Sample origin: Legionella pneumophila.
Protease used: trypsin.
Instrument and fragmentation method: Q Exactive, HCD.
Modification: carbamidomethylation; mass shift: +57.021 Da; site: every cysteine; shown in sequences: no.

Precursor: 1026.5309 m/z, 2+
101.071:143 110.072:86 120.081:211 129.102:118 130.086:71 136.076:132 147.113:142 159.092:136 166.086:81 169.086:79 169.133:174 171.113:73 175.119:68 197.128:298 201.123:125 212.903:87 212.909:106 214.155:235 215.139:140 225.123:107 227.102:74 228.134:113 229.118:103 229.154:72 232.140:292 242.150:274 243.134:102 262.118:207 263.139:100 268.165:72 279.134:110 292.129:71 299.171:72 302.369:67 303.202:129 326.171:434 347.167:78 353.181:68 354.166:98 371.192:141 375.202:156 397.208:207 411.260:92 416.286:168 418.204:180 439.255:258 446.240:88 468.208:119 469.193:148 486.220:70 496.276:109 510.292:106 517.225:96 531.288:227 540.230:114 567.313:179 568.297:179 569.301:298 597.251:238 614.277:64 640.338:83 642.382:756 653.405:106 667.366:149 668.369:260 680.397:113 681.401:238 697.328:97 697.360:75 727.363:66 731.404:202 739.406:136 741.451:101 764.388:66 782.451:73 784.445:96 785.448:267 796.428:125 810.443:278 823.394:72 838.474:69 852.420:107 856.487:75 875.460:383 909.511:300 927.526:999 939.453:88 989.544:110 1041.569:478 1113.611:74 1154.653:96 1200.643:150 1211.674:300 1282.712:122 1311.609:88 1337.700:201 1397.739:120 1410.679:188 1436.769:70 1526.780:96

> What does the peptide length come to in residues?
18 residues in total.

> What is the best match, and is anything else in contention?
VTSNDVVHSWWVPELGVK [high, 99%]

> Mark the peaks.
* 147.113 = y1
* 303.202 = y3
* 416.286 = y4
* 642.382 = y6
* 741.451 = y7
* 927.526 = y8
* 1113.611 = y9
* 1200.643 = y10
* 1337.700 = y11
* 1436.769 = y12
* 201.123 = b2
* 517.225 = b5
* 852.420 = b8
* 939.453 = b9
* 1311.609 = b11
* 1410.679 = b12
* 129.102 = y1-H2O
* 130.086 = y1-NH3
* 229.154 = y2-NH3
* 909.511 = y8-H2O
* 697.328 = b12-NH3 2+
* 326.171 = int(VPE)
* 397.208 = int(PELG)
* 439.255 = int(VPEL)
* 496.276 = int(PELGV)
* 110.072 = imm. H
* 159.092 = imm. W

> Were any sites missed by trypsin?
No.

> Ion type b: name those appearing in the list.
b2, b5, b8, b9, b11 and b12.